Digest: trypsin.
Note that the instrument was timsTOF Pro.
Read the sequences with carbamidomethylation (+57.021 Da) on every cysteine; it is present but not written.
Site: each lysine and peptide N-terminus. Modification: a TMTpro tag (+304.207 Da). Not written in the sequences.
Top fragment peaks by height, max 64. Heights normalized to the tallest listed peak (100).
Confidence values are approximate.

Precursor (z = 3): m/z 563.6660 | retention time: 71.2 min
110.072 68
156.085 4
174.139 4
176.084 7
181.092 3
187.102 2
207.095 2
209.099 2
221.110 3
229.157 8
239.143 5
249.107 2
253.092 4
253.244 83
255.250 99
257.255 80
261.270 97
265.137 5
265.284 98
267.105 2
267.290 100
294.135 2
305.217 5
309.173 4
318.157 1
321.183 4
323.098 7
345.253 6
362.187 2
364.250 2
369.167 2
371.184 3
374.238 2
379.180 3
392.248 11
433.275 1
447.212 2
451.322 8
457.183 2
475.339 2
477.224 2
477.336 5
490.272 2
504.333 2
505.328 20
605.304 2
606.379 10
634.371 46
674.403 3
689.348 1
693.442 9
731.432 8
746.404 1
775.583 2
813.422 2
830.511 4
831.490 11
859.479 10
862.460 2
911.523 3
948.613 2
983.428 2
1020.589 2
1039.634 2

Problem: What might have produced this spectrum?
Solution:
#1 SLEPQHELK, 0.99

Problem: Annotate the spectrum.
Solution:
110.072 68 H immonium
156.085 4 ?
174.139 4 ?
176.084 7 ?
181.092 3 ?
187.102 2 ?
207.095 2 ?
209.099 2 ?
221.110 3 ?
229.157 8 ?
239.143 5 ?
249.107 2 ?
253.092 4 ?
253.244 83 ?
255.250 99 ?
257.255 80 ?
261.270 97 ?
265.137 5 ?
265.284 98 ?
267.105 2 ?
267.290 100 ?
294.135 2 ?
305.217 5 whole tag
309.173 4 ?
318.157 1 ?
321.183 4 ?
323.098 7 ?
345.253 6 ?
362.187 2 ?
364.250 2 a1
369.167 2 ?
371.184 3 ?
374.238 2 ?
379.180 3 ?
392.248 11 b1
433.275 1 ?
447.212 2 ?
451.322 8 y1
457.183 2 ?
475.339 2 ?
477.224 2 ?
477.336 5 a2
490.272 2 ?
504.333 2 ?
505.328 20 b2
605.304 2 PQHEL internal
606.379 10 a3
634.371 46 b3
674.403 3 ?
689.348 1 ?
693.442 9 y3
731.432 8 b4
746.404 1 ?
775.583 2 ?
813.422 2 ?
830.511 4 y4
831.490 11 a5
859.479 10 b5
862.460 2 ?
911.523 3 ?
948.613 2 ?
983.428 2 ?
1020.589 2 ?
1039.634 2 ?

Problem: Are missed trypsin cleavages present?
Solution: No missed sites.

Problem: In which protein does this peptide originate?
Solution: Vesicle-associated membrane protein-associated protein B (I79_002227, G3GWU4), residues 45 to 53; number of other genes with the same peptide: 1.

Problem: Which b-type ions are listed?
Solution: b1, b2, b3, b4 and b5.

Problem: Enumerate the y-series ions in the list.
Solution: y1, y3 and y4.